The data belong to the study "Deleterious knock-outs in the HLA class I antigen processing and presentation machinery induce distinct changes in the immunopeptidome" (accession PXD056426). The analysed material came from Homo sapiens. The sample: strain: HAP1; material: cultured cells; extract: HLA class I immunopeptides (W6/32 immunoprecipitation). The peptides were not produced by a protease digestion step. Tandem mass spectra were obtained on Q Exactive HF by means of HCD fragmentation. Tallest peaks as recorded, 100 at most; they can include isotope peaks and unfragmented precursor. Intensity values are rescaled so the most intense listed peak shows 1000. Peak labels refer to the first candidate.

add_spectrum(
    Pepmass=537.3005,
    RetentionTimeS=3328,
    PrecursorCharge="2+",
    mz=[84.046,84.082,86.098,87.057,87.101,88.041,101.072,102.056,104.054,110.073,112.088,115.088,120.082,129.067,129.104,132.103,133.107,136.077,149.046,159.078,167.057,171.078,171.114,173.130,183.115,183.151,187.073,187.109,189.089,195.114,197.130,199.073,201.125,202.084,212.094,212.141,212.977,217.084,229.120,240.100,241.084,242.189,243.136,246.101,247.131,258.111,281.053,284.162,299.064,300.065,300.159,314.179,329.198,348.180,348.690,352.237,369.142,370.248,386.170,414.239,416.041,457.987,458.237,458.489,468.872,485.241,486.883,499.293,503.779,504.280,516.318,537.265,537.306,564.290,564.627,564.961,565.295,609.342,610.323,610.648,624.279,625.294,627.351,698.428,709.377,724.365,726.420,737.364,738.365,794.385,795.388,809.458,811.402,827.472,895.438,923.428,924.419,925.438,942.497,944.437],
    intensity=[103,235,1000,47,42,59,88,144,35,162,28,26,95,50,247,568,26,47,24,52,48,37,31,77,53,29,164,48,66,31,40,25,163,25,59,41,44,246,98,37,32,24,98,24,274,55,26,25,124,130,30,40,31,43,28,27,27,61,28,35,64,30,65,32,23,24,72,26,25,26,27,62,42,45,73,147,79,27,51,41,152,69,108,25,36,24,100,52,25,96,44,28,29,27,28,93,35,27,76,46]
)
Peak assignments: 132.103: y1, 247.131: y2, 348.180: y3, 242.189: b2, 370.248: b3, 499.293: b4, 627.351: b5, 314.179: b5^2, 726.420: b6, 827.472: b7, 414.239: b7^2, 942.497: b8, 229.120: y2-18, 352.237: b3-18, 609.342: b5-18, 610.323: b5-17, 809.458: b7-18, 698.428: a6, 537.306: p^2, 386.170: internal QEQ, 485.241: internal QEQV, 84.046: Imm-E-18, 84.082: Imm-K-17, 86.098: Imm-L/I, 88.041: Imm-D, 101.072: Imm-Q, 102.056: Imm-E, 87.101: Imm-L/I M+1, 133.107: y1 M+1
Call: KLQEQVTDL
How sure: 99%
Mods: none; Share of listed intensity explained: 45%; Backbone bonds with an ion: 7 of 8; Source protein: Nucleoprotein TPR (TPR, P12270); Precursor neutral mass: 1072.586 Da; Stretches of unproven order: K1-L2